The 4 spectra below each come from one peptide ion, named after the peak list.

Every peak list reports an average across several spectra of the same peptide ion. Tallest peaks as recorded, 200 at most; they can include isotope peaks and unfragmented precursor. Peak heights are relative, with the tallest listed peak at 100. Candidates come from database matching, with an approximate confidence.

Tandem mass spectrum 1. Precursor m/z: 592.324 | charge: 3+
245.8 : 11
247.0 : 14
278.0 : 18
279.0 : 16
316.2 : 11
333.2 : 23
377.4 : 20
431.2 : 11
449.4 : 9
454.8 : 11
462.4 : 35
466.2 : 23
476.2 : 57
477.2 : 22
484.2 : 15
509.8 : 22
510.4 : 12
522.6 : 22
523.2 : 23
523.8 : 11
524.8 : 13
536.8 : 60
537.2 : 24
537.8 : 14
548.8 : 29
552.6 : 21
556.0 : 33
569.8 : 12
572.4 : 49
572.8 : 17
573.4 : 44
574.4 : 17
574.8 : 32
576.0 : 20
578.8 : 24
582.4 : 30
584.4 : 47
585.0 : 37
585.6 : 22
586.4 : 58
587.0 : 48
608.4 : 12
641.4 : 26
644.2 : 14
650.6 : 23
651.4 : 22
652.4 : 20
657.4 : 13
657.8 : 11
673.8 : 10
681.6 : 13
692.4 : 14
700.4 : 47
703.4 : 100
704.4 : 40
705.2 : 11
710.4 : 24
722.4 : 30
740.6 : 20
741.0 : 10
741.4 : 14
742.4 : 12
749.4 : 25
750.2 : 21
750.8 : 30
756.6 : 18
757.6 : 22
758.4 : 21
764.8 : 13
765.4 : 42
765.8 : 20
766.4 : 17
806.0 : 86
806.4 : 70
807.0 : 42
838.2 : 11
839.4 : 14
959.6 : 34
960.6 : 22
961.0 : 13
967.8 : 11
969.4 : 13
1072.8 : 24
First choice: YNVVPALSDILQESVK
Conf.: very strong
Annotation:
y3 +SVK 333.2
y4 +E 462.4
y6 +LQ 703.4
y9++ +SDI 509.8
y12++ +PAL 650.6
b3 +YNV 377.4
b4 +V 476.2
b7 +PAL 757.6
b9 +SD 959.6
b10++ +I 536.8
b12++ +LQ 657.4
b14++ +ES 765.4
b11-H2O++ 584.4
b15-H2O++ or y15++ 806.0
parent-H2O+++ 586.4
b4 iso1 477.2
y6 iso1 704.4
b9 iso1 960.6

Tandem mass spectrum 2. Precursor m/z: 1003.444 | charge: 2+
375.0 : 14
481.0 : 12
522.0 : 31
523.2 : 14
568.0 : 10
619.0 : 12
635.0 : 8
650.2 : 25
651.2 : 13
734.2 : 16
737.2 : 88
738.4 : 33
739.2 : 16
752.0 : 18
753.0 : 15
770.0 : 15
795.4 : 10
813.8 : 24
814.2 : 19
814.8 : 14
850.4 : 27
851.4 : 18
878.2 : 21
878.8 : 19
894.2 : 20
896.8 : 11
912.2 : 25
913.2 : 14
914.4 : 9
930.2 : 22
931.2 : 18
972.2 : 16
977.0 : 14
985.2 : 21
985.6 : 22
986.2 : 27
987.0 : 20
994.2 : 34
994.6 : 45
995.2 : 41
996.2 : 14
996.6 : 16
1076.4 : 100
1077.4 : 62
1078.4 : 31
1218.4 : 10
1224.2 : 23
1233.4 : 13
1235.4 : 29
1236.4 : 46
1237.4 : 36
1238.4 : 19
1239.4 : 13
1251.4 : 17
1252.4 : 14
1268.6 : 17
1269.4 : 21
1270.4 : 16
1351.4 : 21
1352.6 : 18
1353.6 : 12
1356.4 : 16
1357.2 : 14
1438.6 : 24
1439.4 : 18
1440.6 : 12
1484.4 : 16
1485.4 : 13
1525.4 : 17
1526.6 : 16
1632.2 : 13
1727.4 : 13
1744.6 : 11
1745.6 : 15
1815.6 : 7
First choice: SYETSSDC[+57.0215]PELSQFLSR
Conf.: very strong
Annotation:
y3 +LSR 375.0
y4 +F 522.0
y5 +Q 650.2
y6 +S 737.2
y7 +L 850.4
y9 +PE 1076.4
y10 +C[+57.0215] 1236.4
y10++ 619.0
y11 +D 1351.4
y12 +S 1438.6
y13 +S 1525.4
y14++ +T 813.8
y15++ +E 878.2
b4 481.0
b5 +S 568.0
b7 +SD 770.0
b8 +C[+57.0215] 930.2
b11 +PEL 1269.4
b12 +S 1356.4
b13 +Q 1484.4
b15 +FL 1744.6
y10-H2O 1218.4
b7-H2O 752.0
b8-H2O 912.2
b11-H2O 1251.4
parent-H2O++ 994.6
parent-NH3++ 995.2
y5 iso1 651.2
y7 iso1 851.4
b8-H2O iso1 913.2
y9 iso1 1077.4
y10 iso1 1237.4
b11-H2O iso1 1252.4
b11 iso1 1270.4
y11 iso1 1352.6
y12 iso1 1439.4
b13 iso1 1485.4
y13 iso1 1526.6

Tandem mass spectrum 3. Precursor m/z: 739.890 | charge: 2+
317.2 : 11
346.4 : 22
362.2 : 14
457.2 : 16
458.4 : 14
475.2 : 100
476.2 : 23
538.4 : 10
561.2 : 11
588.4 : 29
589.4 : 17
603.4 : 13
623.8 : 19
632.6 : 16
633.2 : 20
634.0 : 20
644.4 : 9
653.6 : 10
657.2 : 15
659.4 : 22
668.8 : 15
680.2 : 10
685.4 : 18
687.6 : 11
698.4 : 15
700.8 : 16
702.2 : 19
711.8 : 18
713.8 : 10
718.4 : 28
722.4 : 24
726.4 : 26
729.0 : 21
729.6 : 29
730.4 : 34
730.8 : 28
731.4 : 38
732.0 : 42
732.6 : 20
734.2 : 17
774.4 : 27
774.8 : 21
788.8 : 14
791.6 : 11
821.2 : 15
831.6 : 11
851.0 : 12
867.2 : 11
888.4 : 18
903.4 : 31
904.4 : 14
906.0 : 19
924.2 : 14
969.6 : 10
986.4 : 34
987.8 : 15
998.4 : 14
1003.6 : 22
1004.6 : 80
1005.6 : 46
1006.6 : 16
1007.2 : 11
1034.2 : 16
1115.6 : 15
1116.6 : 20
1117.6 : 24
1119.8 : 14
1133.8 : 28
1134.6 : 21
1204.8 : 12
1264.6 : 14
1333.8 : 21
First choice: TLFITEDALEAQK
Conf.: very strong
Annotation:
y3 +AQK 346.4
y5 +LE 588.4
y6 +A 659.4
y7 +D 774.4
y8 +E 903.4
y10 +IT 1117.6
y11 +F 1264.6
b3 +TLF 362.2
b10 1133.8
b11 +A 1204.8
b10-H2O 1115.6
b4-H2O or y4-H2O 457.2
y4 or b4 475.2
y9 or b9 1004.6
parent-H2O++ 730.4
y8 iso1 904.4

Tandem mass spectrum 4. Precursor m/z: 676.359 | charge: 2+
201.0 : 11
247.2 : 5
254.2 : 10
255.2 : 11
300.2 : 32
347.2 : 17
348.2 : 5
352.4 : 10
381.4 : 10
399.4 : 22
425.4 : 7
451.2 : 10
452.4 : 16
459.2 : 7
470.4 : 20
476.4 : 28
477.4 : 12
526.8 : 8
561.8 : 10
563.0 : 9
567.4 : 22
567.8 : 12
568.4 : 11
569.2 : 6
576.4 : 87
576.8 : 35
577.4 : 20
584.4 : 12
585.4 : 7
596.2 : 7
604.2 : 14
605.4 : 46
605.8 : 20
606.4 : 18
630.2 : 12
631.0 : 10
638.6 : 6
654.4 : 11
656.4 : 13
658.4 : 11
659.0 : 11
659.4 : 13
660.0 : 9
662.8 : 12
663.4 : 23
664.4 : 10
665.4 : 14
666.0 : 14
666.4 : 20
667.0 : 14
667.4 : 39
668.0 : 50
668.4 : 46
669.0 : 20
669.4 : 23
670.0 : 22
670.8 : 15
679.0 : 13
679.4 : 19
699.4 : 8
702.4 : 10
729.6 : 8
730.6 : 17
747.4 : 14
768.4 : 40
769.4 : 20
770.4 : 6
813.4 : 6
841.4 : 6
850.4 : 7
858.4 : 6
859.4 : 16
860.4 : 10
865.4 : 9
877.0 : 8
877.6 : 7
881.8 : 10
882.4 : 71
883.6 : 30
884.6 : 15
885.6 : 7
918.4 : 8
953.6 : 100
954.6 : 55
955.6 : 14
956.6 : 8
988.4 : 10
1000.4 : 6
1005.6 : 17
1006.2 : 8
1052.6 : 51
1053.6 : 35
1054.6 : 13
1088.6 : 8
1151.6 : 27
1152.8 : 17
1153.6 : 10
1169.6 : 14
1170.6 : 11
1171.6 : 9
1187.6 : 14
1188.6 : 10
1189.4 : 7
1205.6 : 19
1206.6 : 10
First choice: SIVVANYEETVK
Conf.: very strong
Annotation:
y3 +TVK 347.2
y4 +E 476.4
y5 +E 605.4
y6 +Y 768.4
y7 +N 882.4
y8 +A 953.6
y9 +V 1052.6
y9++ 526.8
y10 +V 1151.6
y10++ 576.4
b3 +SIV 300.2
b4 +V 399.4
b5 +A 470.4
b6 +N 584.4
b7 +Y 747.4
b9 +EE 1005.6
b11 +TV 1205.6
y4-NH3 459.2
b4-H2O 381.4
b5-H2O 452.4
b8-H2O 858.4
b8-NH3 859.4
b10-H2O 1088.6
b11-H2O 1187.6
b6-NH3 or y10-H2O++ 567.4
parent-H2O++ 667.4
y4 iso1 477.4
y6 iso1 769.4
b8-NH3 iso1 860.4
y7 iso1 883.6
y8 iso1 954.6
y9 iso1 1053.6
b11-H2O iso1 1188.6
b11 iso1 1206.6

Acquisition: The biological source of the sample is Danio rerio. Fragmentation by CID. Fragments were measured at unit resolution, so match them within 0.5 m/z.